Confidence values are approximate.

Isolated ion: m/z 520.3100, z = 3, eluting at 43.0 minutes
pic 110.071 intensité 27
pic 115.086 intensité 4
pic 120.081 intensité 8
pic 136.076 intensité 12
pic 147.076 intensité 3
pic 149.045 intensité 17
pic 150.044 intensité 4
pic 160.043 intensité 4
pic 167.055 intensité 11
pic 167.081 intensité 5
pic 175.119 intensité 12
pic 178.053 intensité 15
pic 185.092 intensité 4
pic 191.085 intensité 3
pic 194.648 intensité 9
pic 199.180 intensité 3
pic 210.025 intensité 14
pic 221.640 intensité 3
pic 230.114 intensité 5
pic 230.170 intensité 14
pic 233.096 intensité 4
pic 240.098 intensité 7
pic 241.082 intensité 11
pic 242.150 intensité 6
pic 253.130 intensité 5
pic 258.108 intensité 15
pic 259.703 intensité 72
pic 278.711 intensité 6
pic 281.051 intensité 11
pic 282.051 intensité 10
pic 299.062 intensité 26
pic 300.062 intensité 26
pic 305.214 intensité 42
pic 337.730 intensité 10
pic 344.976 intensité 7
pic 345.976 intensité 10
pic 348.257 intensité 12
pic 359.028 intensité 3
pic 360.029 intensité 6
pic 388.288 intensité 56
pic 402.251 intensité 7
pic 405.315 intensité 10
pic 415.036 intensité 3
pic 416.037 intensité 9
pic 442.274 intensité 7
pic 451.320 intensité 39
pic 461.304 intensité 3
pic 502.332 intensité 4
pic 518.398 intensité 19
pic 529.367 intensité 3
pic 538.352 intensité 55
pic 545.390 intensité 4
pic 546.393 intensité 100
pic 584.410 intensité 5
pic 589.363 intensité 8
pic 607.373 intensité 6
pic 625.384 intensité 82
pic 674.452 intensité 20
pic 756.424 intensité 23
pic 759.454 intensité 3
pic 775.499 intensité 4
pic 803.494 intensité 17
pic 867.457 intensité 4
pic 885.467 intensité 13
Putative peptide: K[TMTpro]LQEMSSK[TMTpro]
ID confidence: 80%
Also possible: [TMTpro]-KLQEMSSK[TMTpro] (confidence 10%)
Source protein: Fatty acid synthase (Fasn, P19096) | Protein's organism: Mus musculus | Observed mass: 1557.908 Da
Explained peaks under the best match: y1 +K[TMTpro] at 451.320, y2 +S at 538.352, y3 +S at 625.384, y4 +M at 756.424, y5 +E at 885.467, b2 +K[TMTpro]L at 546.393, b3 +Q at 674.452, b3^2 at 337.730, b4 +E at 803.494, b4^2 at 402.251, y3-H2O at 607.373, y5-H2O at 867.457, b2-NH3 at 529.367, a1 at 405.315, a2 at 518.398, a4 at 775.499, internal-QE-CO at 230.114, internal-QE-H2O at 240.098, internal-LQ at 242.150, internal-QE at 258.108, intact tag at 305.214

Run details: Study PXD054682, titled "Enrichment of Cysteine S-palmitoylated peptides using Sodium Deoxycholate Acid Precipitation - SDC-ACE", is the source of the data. The study covers Acyrthosiphon pisum and Mus musculus. Experimental condition: material: tissue membrane protein fraction (pooled TMT mix of six tissues); tmt channels: kidney, heart, brain, liver, brown adipose tissue, white adipose tissue (2 replicates each), tissue mixture; extract: SDC-ACE enriched de-palmitoylated peptides; method: TMTpro labelling, high pH RP fractionation, Orbitrap Exploris 480, HCD; fraction: high pH fraction 05. Digested with trypsin. How were the ions fragmented? By HCD.